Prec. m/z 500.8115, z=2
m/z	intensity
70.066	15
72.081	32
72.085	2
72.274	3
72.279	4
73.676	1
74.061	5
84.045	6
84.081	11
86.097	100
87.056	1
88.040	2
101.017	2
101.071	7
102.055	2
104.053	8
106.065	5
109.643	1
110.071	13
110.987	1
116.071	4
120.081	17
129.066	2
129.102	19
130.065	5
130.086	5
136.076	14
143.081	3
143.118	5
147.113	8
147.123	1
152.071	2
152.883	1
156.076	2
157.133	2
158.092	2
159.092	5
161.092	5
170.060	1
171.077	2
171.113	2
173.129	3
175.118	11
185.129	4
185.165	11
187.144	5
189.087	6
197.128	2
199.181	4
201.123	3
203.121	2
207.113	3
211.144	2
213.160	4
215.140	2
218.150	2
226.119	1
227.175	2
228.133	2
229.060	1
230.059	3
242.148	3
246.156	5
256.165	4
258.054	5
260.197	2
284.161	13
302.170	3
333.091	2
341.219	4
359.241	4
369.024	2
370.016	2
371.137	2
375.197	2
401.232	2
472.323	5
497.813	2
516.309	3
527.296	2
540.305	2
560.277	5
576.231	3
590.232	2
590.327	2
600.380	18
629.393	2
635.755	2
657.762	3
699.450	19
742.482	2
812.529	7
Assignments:
| m/z | ion |
|---|---|
| 72.081 | imm. V |
| 74.061 | imm. T |
| 84.045 | imm. Q-NH3 |
| 86.097 | imm. L/I |
| 101.071 | imm. Q |
| 157.133 | int. LA-CO |
| 158.092 | y_1-NH3 |
| 161.092 | a_2 |
| 171.077 | b_2-H2O |
| 175.118 | y_1 |
| 185.129 | int. LA |
| 185.165 | int. IV-CO |
| 187.144 | int. TI-CO |
| 189.087 | b_2 |
| 197.128 | int. TI-H2O |
| 199.181 | int. LL-CO |
| 213.160 | int. IV |
| 215.140 | int. TI |
| 227.175 | int. LL |
| 228.133 | int. VQ |
| 242.148 | int. QL |
| 246.156 | y_2 |
| 284.161 | b_3-H2O |
| 302.170 | b_3 |
| 341.219 | int. IVQ |
| 359.241 | y_3 |
| 472.323 | y_4 |
| 600.380 | y_5 |
| 699.450 | y_6 |
| 812.529 | y_7 |
Leading candidate: STIVQLLAR - 99%
Mods: none | Error: +0.8 ppm | Intensity explained: 55% | Backbone bonds with an ion: 7 of 8 | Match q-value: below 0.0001 | Measured neutral mass: 999.608 Da

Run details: The sample is from Arabidopsis thaliana. Experimental condition: material: seedlings; time: 8 days growth, 6 h biotin labelling; medium: liquid medium; extract: streptavidin-purified biotinylated proteins, on-bead trypsin digest. enzyme=trypsin. For these measurements the instrument was Q Exactive Plus.